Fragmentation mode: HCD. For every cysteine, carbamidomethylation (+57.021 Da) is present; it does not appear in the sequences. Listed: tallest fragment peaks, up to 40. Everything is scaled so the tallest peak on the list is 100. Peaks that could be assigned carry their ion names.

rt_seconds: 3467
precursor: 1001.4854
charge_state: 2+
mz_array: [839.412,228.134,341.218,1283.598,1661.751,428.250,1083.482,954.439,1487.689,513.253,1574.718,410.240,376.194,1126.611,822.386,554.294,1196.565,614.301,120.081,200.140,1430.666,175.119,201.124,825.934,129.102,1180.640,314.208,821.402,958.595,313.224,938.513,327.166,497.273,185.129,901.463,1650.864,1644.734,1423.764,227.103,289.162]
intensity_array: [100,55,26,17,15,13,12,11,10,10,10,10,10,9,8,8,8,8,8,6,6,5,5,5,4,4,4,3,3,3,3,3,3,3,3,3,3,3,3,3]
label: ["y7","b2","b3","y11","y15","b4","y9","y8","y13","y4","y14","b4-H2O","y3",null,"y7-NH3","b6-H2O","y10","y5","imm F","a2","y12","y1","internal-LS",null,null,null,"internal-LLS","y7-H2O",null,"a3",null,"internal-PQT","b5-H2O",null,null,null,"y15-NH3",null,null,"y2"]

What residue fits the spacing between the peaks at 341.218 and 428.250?
The observed gap, 87.032, agrees with the residue mass of serine (S), 87.032.

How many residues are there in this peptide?
Peptide length = 18 residues.

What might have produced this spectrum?
[Carbamyl]-ALLSSGFSLEDPQTHSNR - high

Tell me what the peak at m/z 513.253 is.
m/z 513.253 corresponds to y4, i.e. the last 4 residues (HSNR), charge 1+.

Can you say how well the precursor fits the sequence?
Compared with the calculated m/z (1001.4849), the error amounts to +0.5 ppm.

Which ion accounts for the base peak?
What appears at m/z 839.412 is y7, namely the last 7 residues (PQTHSNR), charge 1+.

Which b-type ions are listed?
b2, b3 and b4.